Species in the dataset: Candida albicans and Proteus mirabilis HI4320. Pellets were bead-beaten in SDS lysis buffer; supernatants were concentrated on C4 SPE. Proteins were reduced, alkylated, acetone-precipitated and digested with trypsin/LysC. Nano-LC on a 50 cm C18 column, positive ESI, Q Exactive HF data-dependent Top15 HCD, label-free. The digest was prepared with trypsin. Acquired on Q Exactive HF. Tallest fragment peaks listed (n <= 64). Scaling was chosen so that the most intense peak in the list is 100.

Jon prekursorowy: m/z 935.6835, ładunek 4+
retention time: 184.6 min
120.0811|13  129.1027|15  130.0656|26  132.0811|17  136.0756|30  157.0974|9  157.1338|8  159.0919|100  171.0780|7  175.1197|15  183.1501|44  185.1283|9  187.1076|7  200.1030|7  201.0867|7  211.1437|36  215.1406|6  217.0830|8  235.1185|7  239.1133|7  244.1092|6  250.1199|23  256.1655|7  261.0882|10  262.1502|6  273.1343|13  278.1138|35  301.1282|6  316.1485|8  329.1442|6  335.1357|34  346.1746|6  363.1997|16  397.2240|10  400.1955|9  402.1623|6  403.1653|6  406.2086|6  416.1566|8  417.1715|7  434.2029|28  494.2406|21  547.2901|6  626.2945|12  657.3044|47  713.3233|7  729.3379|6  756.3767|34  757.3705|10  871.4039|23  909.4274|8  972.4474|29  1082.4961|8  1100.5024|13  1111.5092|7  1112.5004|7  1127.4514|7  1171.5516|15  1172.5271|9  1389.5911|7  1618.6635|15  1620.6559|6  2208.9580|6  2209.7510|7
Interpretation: NYGVIYDTNAWTDVLPLWGGDSMAQTDVYMTSR
Probability: 99%
Monoisotopic mass: 3738.6970 Da
Precursor mass error: +2.1 ppm
Share of listed intensity explained: 74%
Bonds covered: 15 of 32
Precursor neutral mass: 3738.705 Da
Peak annotations:
120.0811|13 [?]  129.1027|15 [internal-GV-CO]  130.0656|26 [?]  132.0811|17 [?]  136.0756|30 [Imm-Y]  157.0974|9 [internal-GV]  157.1338|8 [?]  159.0919|100 [Imm-W]  171.0780|7 [?]  175.1197|15 [y1]  183.1501|44 [internal-LP-CO]  185.1283|9 [?]  187.1076|7 [?]  200.1030|7 [internal-AQ]  201.0867|7 [?]  211.1437|36 [internal-LP]  215.1406|6 [?]  217.0830|8 [internal-DT]  235.1185|7 [?]  239.1133|7 [y4-NH3(2+)]  244.1092|6 [internal-WG]  250.1199|23 [a2]  256.1655|7 [?]  261.0882|10 [b2-NH3]  262.1502|6 [y2]  273.1343|13 [?]  278.1138|35 [b2]  301.1282|6 [internal-WGG]  316.1485|8 [internal-TDV]  329.1442|6 [?]  335.1357|34 [b3]  346.1746|6 [y3-NH3]  363.1997|16 [y3]  397.2240|10 [internal-PLW]  400.1955|9 [?]  402.1623|6 [internal-DTNA]  403.1653|6 [internal-WTD]  406.2086|6 [a4]  416.1566|8 [internal-WGGD]  417.1715|7 [?]  434.2029|28 [b4]  494.2406|21 [y4]  547.2901|6 [b5]  626.2945|12 [internal-PLWGGD]  657.3044|47 [y5]  713.3233|7 [?]  729.3379|6 [?]  756.3767|34 [y6]  757.3705|10 [?]  871.4039|23 [y7]  909.4274|8 [?]  972.4474|29 [y8]  1082.4961|8 [y9-H2O]  1100.5024|13 [y9]  1111.5092|7 [b10]  1112.5004|7 [?]  1127.4514|7 [?]  1171.5516|15 [y10]  1172.5271|9 [?]  1389.5911|7 [?]  1618.6635|15 [?]  1620.6559|6 [?]  2208.9580|6 [?]  2209.7510|7 [?]